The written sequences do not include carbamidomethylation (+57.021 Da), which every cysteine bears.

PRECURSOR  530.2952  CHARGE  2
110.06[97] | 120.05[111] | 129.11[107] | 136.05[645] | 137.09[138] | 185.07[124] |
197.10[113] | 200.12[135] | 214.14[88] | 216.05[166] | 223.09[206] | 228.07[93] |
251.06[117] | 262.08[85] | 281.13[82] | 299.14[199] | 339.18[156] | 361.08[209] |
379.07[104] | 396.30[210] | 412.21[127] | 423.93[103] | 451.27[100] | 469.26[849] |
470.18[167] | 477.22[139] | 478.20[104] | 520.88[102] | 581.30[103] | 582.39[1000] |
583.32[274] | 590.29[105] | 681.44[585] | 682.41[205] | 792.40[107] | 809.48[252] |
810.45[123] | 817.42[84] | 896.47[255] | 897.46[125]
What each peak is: 185.07 [y(1) +R[+10.0083]] | 299.14 [y(3) +GG] | 412.21 [y(4) +L] | 469.26 [y(5) +G] | 582.39 [y(6) +L] | 681.44 [y(7) +V] | 809.48 [y(8) +Q] | 896.47 [y(9) +S] | 251.06 [b(2) +YS] | 379.07 [b(3) +Q] | 478.20 [b(4) +V] | 281.13 [y(3)-H2O] | 451.27 [y(5)-H2O] | 792.40 [y(8)-NH3] | 361.08 [b(3)-H2O] | 223.09 [a(2)] | 470.18 [y(5) 13C] | 583.32 [y(6) 13C] | 682.41 [y(7) 13C] | 810.45 [y(8) 13C] | 897.46 [y(9) 13C]
Sequences that fit:
1. YSQVLGLGGR[+10.0083]: 99%
PTMs: a heavy SILAC label on R10
Molecular formula: C40[13C]6H76N10[15N]4O14
Bonds covered: 8 of 9
Protein's organism: Homo sapiens
Precursor neutral mass: 1058.576 Da
Order not shown by the fragments: none

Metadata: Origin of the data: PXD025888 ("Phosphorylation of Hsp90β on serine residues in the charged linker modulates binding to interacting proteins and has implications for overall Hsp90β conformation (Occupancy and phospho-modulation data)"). Sampled organism(s): Homo sapiens. Instrument | Orbitrap Fusion. MS2 resolution: low (0.5 m/z tolerance).